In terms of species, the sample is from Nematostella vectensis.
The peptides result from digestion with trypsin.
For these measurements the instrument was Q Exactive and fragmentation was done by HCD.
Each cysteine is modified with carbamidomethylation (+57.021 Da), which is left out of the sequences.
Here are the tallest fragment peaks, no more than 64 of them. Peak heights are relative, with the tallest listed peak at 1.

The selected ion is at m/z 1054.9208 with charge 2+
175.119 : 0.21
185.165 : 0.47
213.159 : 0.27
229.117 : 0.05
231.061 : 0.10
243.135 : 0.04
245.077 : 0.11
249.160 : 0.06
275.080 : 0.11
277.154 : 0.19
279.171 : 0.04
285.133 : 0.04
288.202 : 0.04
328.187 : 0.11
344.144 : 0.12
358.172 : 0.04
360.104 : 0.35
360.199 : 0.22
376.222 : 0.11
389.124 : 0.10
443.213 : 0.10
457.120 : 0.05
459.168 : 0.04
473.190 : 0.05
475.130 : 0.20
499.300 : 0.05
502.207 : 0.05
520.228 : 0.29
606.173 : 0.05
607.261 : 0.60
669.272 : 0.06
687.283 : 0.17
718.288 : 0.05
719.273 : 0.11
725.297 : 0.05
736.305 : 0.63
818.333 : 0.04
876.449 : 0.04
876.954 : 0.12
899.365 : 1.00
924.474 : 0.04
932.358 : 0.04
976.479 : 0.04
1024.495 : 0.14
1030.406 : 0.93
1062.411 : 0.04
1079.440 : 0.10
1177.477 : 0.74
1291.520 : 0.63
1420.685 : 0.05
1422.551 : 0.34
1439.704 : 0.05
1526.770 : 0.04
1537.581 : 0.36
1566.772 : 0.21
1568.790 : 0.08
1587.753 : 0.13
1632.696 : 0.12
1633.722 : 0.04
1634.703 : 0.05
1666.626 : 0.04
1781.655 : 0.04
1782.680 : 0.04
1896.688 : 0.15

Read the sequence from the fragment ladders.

The 2+ precursor at m/z 1054.9208 corresponds to a neutral mass of 2107.827 Da.

y ions: C-terminus first, starting mass water plus a proton (19.018):
y1 175.119: +156.101 = R
y3 360.199: +185.080 = a gap that fits A + N, or G + Q (order open)
y4 520.228: +160.029 = C(+57.02)
y5 607.261: +87.033 = S
y6 736.305: +129.044 = E
y7 899.365: +163.060 = Y
y8 1030.406: +131.041 = M
y9 1177.477: +147.071 = F
y10 1291.520: +114.043 = N
y11 1422.551: +131.031 = M
y12 1537.581: +115.030 = D
y13 1666.626: +129.045 = E
y14 1781.655: +115.029 = D
y15 1896.688: +115.033 = D
Delta (MH+ - last y): 212.15 = a gap that fits L/I + V (order open)

Reading from the N-terminal end, the b series starts at a proton (1.007):
b2 213.159: +212.152 = a gap that fits L/I + V (order open)
b3 328.187: +115.028 = D
b4 443.213: +115.026 = D
b6 687.283: +244.070 = a gap that fits D + E, or M(+15.99) + P (order open)
b8 932.358: +245.075 = a gap that fits M + N (order open)
b9 1079.440: +147.082 = F

So far the sequence reads {212.152}DDEDMNFMYESC{185.080}R, with masses in place of the unread parts.

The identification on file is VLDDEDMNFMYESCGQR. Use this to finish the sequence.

- VL: calculated 212.152, observed 212.152
- GQ: calculated 185.080, observed 185.080
Calculated mass 2107.829 Da; observed 2107.827 Da.

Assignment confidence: firm, 99%
Peak assignments: 899.37 y7, 1030.41 y8, 1177.48 y9, 736.31 y6, 1291.52 y10, 607.26 y5, 185.17 a2, 1537.58 y12, 360.10 int DDE, 1422.55 y11, 520.23 y4, 213.16 b2, 360.20 y3, 175.12 y1, 475.13 int DDED, 687.28 b6, 1896.69 y15, 344.14 int LDD, 245.08 int DE, 719.27 y6-NH3, 328.19 b3, 443.21 b4, 1079.44 b9, 231.06 int DD, 669.27 b6-H2O, 473.19 int LDDE, 718.29 y6-H2O, 229.12 int LD, 1666.63 y13, 932.36 b8, 1781.66 y14, 1062.41 b9-NH3